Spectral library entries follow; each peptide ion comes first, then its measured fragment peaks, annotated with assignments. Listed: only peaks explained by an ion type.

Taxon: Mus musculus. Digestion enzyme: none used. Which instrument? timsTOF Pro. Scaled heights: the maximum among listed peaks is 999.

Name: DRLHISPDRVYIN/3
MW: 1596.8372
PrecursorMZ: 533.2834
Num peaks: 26
272.1380 39 b2
352.6920 55 b6-18^2+
357.2220 49 a3
369.1830 42 int(PDR)
407.2500 36 int(RLH)
494.2810 141 a4
522.2760 843 b4
607.3610 47 a5
635.3580 74 b5
664.3680 136 y5
722.3990 273 b6
724.8870 37 b12-17^2+
744.4000 76 int(PDRVYI)
779.4040 48 y6
859.4280 203 y7-17
876.4520 591 y7
934.4700 69 b8
946.4540 82 y8-17
963.4830 427 y8
1073.5460 108 b9-17
1076.5580 40 y9
1090.5580 311 b9
1189.6350 92 b10
1335.6710 72 b11-17
1352.7080 999 b11
1465.7870 524 b12
Est. probability: 0.99

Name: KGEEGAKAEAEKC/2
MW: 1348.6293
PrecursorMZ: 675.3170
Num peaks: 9
579.2420 12 y5
611.2670 13 y12^2+
700.3620 17 b7
900.4400 12 b9
971.4670 26 b10
1083.4780 20 b11-17
1100.5129 58 b11
1228.6090 140 b12
1349.6281 999 p
Est. probability: 0.99

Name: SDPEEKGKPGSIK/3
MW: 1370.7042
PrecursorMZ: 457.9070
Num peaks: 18
355.1980 142 int(PGSI)
356.1420 139 int(PEE)
404.2490 155 y4
463.2680 114 y9-18^2+
501.2980 999 y5
527.7970 95 y10-18^2+
528.2850 159 y10-17^2+
541.2590 116 int(PEEKG)
613.3020 74 b12^2+
629.4010 141 y6
669.3580 234 int(PEEKGK)
686.3020 90 b6
686.4140 563 y7
814.5110 326 y8
925.5330 101 y9-18
943.5430 355 y9
1072.5950 79 y10
1151.6510 215 y11-18
Est. probability: 0.99

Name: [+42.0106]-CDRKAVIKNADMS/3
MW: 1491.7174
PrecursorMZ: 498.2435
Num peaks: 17
380.6850 45 y7-18^2+
427.2600 69 int(IKNA)
429.2020 139 int(KNAD)
526.7790 175 b9-18^2+
545.2400 87 b4
588.2830 78 a5
616.2810 194 b5
620.3090 65 b11-17^2+
698.3210 62 b6-17
715.3490 259 b6
800.4410 195 a7
828.4370 495 b7
956.5320 61 b8
1070.5680 208 b9
1141.6090 431 b10
1239.6360 104 b11-17
1256.6210 999 b11
Est. probability: 0.98